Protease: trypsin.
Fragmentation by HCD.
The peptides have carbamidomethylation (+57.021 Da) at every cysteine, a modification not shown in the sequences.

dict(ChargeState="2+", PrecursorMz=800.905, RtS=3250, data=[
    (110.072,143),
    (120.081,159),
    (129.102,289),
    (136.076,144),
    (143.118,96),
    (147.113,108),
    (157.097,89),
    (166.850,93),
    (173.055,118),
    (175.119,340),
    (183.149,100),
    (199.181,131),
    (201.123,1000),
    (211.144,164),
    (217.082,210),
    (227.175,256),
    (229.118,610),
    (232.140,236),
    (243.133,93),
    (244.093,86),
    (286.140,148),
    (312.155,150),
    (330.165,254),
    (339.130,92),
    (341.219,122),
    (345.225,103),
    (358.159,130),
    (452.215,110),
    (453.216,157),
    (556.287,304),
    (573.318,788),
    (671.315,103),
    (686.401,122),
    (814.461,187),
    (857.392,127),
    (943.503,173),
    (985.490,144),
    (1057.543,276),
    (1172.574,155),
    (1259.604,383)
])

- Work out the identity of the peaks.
  175.12 → y_1
232.14 → y_2
345.23 → y_3
573.32 → y_5
686.40 → y_6
814.46 → y_7
943.50 → y_8
1057.54 → y_9
1172.57 → y_10
1259.60 → y_11
229.12 → b_2
556.29 → y_5-NH3
201.12 → a_2
183.15 → int(LP-CO)
199.18 → int(LI-CO)
211.14 → int(LP)
227.18 → int(LI)
244.09 → int(NE)

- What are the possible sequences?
  DLISN[Deamidated]NEQLPMLGR
Confidence in the match: almost certain, 98%

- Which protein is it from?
  HLA class II histocompatibility antigen gamma chain (CD74, P04233), residues 22 to 35.

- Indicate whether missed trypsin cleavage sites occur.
  The peptide contains none.

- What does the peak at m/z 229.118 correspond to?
  At m/z 229.118: b_2, corresponding to the first 2 residues (DL), charge 1+.